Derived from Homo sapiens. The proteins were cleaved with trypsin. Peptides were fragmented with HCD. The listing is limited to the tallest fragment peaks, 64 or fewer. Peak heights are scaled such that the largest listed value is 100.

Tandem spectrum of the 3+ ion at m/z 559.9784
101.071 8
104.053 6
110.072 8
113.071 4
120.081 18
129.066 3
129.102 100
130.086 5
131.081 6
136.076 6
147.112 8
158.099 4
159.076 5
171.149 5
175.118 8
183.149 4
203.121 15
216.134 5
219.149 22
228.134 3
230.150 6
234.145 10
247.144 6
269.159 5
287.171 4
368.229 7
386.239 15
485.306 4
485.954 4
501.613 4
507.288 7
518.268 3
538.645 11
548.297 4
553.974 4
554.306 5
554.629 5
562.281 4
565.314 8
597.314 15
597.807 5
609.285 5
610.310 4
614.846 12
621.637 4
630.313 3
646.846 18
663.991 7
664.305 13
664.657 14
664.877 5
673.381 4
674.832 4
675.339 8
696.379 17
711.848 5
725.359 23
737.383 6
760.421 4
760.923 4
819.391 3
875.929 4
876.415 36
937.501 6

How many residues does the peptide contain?
The peptide is 16 residues long.

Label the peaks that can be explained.
147.112: y1 | 234.145: y2 | 609.285: y5 | 737.383: y6 | 937.501: y8 | 597.314: y11++ | 646.846: y12++ | 696.379: y13++ | 760.421: y14++ | 507.288: y14+++ | 159.076: b2 | 287.171: b3 | 386.239: b4 | 485.306: b5 | 129.102: y1-H2O | 130.086: y1-NH3 | 216.134: y2-H2O | 673.381: y6-CH4SO | 565.314: y11-CH4SO++ | 614.846: y12-CH4SO++ | 269.159: b3-H2O | 368.229: b4-H2O | 131.081: a2 | 538.645: p-CH4SO+++ | 553.974: p-H2O+++ | 554.306: p-NH3+++ | 228.134: int(VGA) | 101.071: imm. Q | 104.053: imm. M | 760.923: y14++ isotope

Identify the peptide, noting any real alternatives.
GTKVVGAQSLKEM[+15.9949]VSK
P(correct): 0.99
Not ruled out: none